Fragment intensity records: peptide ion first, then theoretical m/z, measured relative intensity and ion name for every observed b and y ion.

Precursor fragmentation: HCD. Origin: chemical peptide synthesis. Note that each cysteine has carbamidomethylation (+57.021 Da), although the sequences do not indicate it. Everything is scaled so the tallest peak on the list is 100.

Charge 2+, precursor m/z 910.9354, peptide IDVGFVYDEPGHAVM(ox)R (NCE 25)
```text
175.119   12% (y1+)
229.118   8% (b2+)
322.154   11% (y2+)
328.187   7% (b3+)
385.208   11% (b4+)
421.223   10% (y3+)
456.721   1% (y8++)
492.260   21% (y4+)
532.277   37% (b5+)
595.767   15% (y10++)
629.319   8% (y5+)
631.345   29% (b6+)
645.301   23% (y11++)
686.340   5% (y6+)
718.835   20% (y12++)
747.346   47% (y13++)
783.393   99% (y7+)
794.408   9% (b7+)
796.880   92% (y14++)
854.393   18% (y15++)
909.435   16% (b8+)
912.436   46% (y8+)
1027.463   47% (y9+)
1038.478   16% (b9+)
1190.526   100% (y10+)
1289.594   37% (y11+)
1329.611   10% (b12+)
1400.648   6% (b13+)
1436.663   6% (y12+)
1493.684   12% (y13+)
1499.717   4% (b14+)
1646.752   2% (b15+)
```

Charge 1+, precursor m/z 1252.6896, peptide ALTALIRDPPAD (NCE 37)
```text
185.128   15% (b2+)
286.176   39% (b3+)
302.135   26% (y3+)
357.213   45% (b4+)
399.187   65% (y4+)
470.297   35% (b5+)
739.482   32% (b7+)
854.509   100% (b8+)
1119.652   7% (b11+)
```

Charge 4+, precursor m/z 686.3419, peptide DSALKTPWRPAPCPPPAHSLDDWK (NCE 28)
```text
147.113   32% (y1+)
203.066   8% (b2+)
274.103   20% (b3+)
333.192   95% (y2+)
387.187   11% (b4+)
448.219   11% (y3+)
450.714   13% (y7++)
528.285   8% (b9++)
583.285   8% (y10++)
612.330   16% (b11++)
631.812   31% (y11++)
660.668   12% (b18+++)
676.330   11% (y5+)
677.328   39% (y17+++)
689.679   8% (b19+++)
709.679   12% (y18+++)
740.872   48% (b13++)
743.362   55% (y19+++)
763.362   27% (y6+)
765.716   19% (b21+++)
786.060   9% (y20+++)
804.058   100% (b22+++)
844.398   23% (y15++)
886.451   8% (b16++)
900.421   21% (y7+)
921.970   23% (b17++)
971.458   9% (y8+)
1068.511   19% (y9+)
1165.564   13% (y10+)
```

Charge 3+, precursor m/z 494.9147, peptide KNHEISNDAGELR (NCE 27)
```text
175.119   6% (y1+)
255.127   5% (b4++)
273.156   5% (y5++)
288.203   30% (y2+)
311.669   14% (b5++)
355.185   19% (b6++)
380.204   7% (b3+)
387.691   2% (y7++)
412.206   14% (b7++)
417.246   8% (y3+)
431.207   4% (y8++)
469.720   59% (b8++)
474.267   100% (y4+)
505.239   24% (b9++)
509.247   17% (b4+)
533.749   3% (b10++)
545.304   61% (y5+)
598.271   6% (b11++)
620.799   4% (y11++)
622.331   15% (b5+)
660.331   40% (y6+)
677.821   1% (y12++)
709.363   7% (b6+)
774.374   17% (y7+)
823.406   5% (b7+)
861.406   23% (y8+)
938.433   5% (b8+)
```

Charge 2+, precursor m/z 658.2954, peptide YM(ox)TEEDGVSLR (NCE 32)
```text
175.119   14% (y1+)
288.203   5% (y2+)
311.106   37% (b2+)
375.235   13% (y3+)
412.154   7% (b3+)
474.303   4% (y4+)
531.325   64% (y5+)
576.764   3% (y10++)
646.352   53% (y6+)
775.394   47% (y7+)
904.437   31% (y8+)
1005.485   100% (y9+)
1152.520   4% (y10+)
```

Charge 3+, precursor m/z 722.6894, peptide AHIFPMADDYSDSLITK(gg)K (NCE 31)
```text
147.113   35% (y1+)
209.103   56% (b2+)
322.187   72% (b3+)
384.697   22% (b7++)
389.251   41% (y2+)
469.256   71% (b4+)
490.298   97% (y3+)
499.724   15% (b9++)
566.309   17% (b5+)
603.382   89% (y4+)
697.349   43% (b6+)
716.466   34% (y5+)
768.386   21% (b7+)
803.499   50% (y6+)
849.406   35% (y14++)
883.413   16% (b8+)
918.525   49% (y7+)
922.940   22% (y15++)
998.440   100% (b9+)
1161.503   18% (b10+)
1168.621   21% (y9+)
```

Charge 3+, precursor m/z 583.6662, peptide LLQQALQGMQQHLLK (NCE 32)
```text
147.113   49% (y1+)
187.144   6% (y3++)
227.175   75% (b2+)
260.197   44% (y2+)
355.234   20% (b3+)
373.281   26% (y3+)
383.732   4% (y6++)
449.252   6% (y7++)
477.763   27% (y8++)
483.293   10% (b4+)
510.340   39% (y4+)
541.792   25% (y9++)
554.330   21% (b5+)
598.334   30% (y10++)
633.853   36% (y11++)
638.398   19% (y5+)
667.414   4% (b6+)
697.882   26% (y12++)
745.401   19% (b13++)
761.912   25% (y13++)
766.457   38% (y6+)
801.943   2% (b14++)
818.454   12% (y14++)
852.494   5% (b8+)
897.497   17% (y7+)
954.519   100% (y8+)
1082.578   33% (y9+)
1195.662   20% (y10+)
1266.699   19% (y11+)
1394.757   1% (y12+)
```

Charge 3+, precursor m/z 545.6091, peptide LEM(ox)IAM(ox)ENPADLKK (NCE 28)
```text
147.113   9% (y1+)
243.134   20% (b2+)
390.169   27% (b3+)
393.229   85% (y7++)
457.751   1% (y8++)
503.253   15% (b4+)
531.268   2% (y9++)
566.787   9% (y10++)
574.291   38% (b5+)
623.329   4% (y11++)
696.847   20% (y12++)
721.326   23% (b6+)
761.368   12% (y13++)
785.452   100% (y7+)
850.369   25% (b7+)
914.494   13% (y8+)
1061.530   3% (y9+)
1132.567   6% (y10+)
```

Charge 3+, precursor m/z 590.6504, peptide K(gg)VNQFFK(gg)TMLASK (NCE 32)
```text
147.113   17% (y1+)
234.145   33% (y2+)
292.661   3% (b4++)
305.182   24% (y3+)
342.214   11% (b2+)
418.266   24% (y4+)
446.750   16% (y7++)
456.257   10% (b3+)
520.284   23% (y8++)
549.307   31% (y5+)
560.799   4% (b7++)
584.315   32% (b4+)
593.818   9% (y9++)
611.322   4% (b8++)
650.354   100% (y6+)
657.847   8% (y10++)
714.869   8% (y11++)
731.383   29% (b5+)
764.403   7% (y12++)
878.452   17% (b6+)
892.492   45% (y7+)
1039.560   26% (y8+)
1120.590   2% (b7+)
1186.629   10% (y9+)
```